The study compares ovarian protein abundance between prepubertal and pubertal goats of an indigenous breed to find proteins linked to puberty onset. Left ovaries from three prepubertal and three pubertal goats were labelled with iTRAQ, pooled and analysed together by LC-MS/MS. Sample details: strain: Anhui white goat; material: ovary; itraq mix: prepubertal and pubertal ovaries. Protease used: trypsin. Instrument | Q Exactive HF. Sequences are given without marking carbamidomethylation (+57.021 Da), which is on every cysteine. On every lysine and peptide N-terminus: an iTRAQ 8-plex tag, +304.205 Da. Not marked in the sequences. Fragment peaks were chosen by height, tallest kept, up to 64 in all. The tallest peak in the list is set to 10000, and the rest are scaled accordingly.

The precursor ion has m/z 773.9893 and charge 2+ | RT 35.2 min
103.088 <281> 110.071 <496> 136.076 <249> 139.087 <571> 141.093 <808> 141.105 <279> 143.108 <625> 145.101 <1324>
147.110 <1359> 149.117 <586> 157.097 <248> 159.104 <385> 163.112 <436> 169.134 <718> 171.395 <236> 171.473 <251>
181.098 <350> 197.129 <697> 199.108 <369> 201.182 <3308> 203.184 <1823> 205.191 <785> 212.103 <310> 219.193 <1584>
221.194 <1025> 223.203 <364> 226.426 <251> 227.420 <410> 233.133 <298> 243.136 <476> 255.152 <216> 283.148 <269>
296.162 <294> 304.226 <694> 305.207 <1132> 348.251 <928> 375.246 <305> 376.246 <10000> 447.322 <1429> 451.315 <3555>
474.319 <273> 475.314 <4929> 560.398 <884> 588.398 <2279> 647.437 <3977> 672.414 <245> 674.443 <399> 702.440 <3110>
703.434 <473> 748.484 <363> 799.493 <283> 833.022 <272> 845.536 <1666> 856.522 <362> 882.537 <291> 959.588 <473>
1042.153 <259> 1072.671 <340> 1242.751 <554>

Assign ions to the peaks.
{"y1": 451.315, "y3": 647.437, "y4": 748.484, "y5": 845.536, "y7": 1072.671, "b1": 376.246, "b2": 475.314, "b3": 588.398, "b4": 702.440, "b5": 799.493, "b6-H2O": 882.537, "a1": 348.251, "a2": 447.322, "a3": 560.398, "a4": 674.443, "internal-PV-CO": 169.134, "internal-PV": 197.129, "internal-PT": 199.108, "internal-NP": 212.103}

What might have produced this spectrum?
AVLNPTPVK, 0.99

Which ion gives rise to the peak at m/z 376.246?
m/z 376.246 is labelled b1, which refers to the first residue (A), charge 1+.

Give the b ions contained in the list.
b1, b2, b3, b4 and b5.

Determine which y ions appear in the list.
y1, y3, y4, y5 and y7.